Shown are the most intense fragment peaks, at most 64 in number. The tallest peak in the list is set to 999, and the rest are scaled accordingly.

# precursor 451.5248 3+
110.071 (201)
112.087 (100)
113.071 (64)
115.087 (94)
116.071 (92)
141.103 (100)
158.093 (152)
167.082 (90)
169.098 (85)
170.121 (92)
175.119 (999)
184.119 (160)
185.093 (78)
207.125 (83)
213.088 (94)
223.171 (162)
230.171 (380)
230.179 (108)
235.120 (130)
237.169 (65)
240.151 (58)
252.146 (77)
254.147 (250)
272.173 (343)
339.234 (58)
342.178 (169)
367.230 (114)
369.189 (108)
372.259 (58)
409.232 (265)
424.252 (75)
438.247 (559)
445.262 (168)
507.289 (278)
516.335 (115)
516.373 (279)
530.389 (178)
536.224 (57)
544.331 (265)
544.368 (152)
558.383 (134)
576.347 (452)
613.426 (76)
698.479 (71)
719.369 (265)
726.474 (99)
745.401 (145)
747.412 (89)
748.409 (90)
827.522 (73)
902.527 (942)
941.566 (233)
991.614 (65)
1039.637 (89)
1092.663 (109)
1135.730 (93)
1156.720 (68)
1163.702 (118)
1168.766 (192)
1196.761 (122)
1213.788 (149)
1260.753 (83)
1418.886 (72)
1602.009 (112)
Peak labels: 175.119 y1 +R, 272.173 y2 +P, 536.224 y4 +PS[Phospho], 367.230 b1 +[TMT6plex]-H, 184.119 b1^2+, 424.252 b2 +G, 158.093 y1-17, 438.247 y4-98, 507.289 b3-98, 254.147 b3-98^2+, 719.369 b5-98, 339.234 a1, 110.071 imm. H, 112.087 imm. R-17, 230.171 tag ion
Ranked matches:
1) [TMT6plex]-HGT[Phospho]PDPS[Phospho]PR: 99%
Mods: a TMT 6/10/11-plex tag on the N-terminus, phosphorylation on T3 and phosphorylation on S7 | Formula: C48[13C]4H84N15[15N]O22P2 | Monoisotopic mass: 1351.5526 Da | Intensity explained: 37% | Cleavages seen: 5 of 8 | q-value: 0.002 | Protein match: BUD13 homolog (BUD13, Q9BRD0) | Position in protein: 133-141 | Protein's organism: Homo sapiens | Precursor neutral mass: 1351.553 Da

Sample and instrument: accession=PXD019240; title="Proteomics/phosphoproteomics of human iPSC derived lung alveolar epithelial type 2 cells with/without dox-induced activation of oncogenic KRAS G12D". Origin (species): Homo sapiens. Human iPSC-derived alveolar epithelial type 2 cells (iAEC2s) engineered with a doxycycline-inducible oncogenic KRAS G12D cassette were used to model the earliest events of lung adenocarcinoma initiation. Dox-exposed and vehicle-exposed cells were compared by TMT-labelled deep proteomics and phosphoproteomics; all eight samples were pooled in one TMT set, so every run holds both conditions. Conditions of this sample: strain: iPSC line with NKX2-1 GFP and SFTPC tdTomato reporters; material: iPSC-derived alveolar epithelial type 2 cells; genotype: doxycycline-inducible KRAS G12D in AAVS1; extract: phosphopeptide enrichment; tmt mix: doxycycline vs vehicle. Protein cleavage by trypsin. Data were collected on Q Exactive HF-X. Charge deconvolution was applied to those fragments whose charge was readable.